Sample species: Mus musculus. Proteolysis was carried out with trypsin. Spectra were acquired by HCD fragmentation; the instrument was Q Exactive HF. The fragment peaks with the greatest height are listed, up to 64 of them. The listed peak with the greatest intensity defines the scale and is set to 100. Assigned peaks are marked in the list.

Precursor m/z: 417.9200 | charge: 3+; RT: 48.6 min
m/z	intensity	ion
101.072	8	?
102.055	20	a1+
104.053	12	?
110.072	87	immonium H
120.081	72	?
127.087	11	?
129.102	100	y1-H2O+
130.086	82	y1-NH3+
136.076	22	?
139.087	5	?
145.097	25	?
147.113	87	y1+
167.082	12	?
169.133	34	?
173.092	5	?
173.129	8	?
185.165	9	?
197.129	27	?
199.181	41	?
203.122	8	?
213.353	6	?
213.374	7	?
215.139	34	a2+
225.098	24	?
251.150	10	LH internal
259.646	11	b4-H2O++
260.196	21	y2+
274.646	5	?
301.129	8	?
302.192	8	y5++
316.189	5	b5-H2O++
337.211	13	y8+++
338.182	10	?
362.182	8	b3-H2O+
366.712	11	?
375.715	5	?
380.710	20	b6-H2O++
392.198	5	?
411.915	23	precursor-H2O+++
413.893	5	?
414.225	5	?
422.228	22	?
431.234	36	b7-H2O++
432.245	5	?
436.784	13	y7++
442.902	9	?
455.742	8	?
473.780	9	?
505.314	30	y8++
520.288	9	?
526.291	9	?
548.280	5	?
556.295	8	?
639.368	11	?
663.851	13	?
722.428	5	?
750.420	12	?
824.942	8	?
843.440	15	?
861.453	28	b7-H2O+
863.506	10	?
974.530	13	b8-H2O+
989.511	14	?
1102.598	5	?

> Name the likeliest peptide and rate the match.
{"ELHRLETILK": "99%"}